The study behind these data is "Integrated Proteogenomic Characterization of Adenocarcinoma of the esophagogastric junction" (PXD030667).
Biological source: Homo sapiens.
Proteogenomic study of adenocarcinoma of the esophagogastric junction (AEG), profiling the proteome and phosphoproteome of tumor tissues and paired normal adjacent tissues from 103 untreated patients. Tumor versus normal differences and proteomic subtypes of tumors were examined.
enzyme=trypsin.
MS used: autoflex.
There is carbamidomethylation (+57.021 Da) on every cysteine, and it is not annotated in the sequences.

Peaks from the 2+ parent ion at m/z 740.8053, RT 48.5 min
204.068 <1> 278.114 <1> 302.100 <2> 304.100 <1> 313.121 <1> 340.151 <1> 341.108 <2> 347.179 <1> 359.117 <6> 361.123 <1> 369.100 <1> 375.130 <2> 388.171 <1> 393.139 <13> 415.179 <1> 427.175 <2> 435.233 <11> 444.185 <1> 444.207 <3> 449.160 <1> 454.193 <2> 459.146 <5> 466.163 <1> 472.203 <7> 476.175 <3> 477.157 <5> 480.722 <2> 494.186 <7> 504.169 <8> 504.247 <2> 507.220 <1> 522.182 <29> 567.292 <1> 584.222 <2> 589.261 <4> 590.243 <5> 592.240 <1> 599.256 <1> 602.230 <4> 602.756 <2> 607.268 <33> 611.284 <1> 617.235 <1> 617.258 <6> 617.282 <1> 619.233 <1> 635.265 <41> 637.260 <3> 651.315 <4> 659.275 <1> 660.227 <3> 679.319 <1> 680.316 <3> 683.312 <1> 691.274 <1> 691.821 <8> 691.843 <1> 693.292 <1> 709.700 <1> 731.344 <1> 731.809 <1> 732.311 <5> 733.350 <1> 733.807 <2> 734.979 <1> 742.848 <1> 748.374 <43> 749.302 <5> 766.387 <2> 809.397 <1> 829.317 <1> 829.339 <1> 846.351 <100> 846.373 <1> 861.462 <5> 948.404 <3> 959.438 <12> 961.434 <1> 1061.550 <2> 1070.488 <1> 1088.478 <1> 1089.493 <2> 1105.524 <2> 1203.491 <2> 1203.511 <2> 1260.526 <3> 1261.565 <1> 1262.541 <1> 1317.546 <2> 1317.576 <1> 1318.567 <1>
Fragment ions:
278.114	b3
359.117	internal GGDE
375.130	b4-H2O
393.139	b4
415.179	internal GDEI
435.233	y3
494.186	a5
504.169	b5-H2O
522.182	b5
584.222	y4-H2O
602.230	y4
607.268	a6
617.258	b6-H2O
635.265	b6
651.315	y5-H3PO4
659.275	y11²⁺
691.821	prec-H3PO4²⁺
731.809	prec-H2O²⁺
732.311	b7
748.374	y6-H3PO4
749.302	y5
829.317	y6-NH3
846.351	y6
861.462	y7-H3PO4
948.404	b9-H3PO4
959.438	y7
1088.478	y8
1105.524	y9-H3PO4
1203.511	y9
1260.526	y10
1317.546	y11
Best hit: YGGDEIPFS(+79.97)PYR
Est. probability: 99%
Formula: C65H90N15O23P | Calculated monoisotopic mass: 1479.6072 Da | Precursor error: -7.5 ppm | From protein: Filamin-A (FLNA, P21333) | Protein's organism: Homo sapiens | Neutral mass: 1479.596 Da | Stretches of unproven order: P10-R12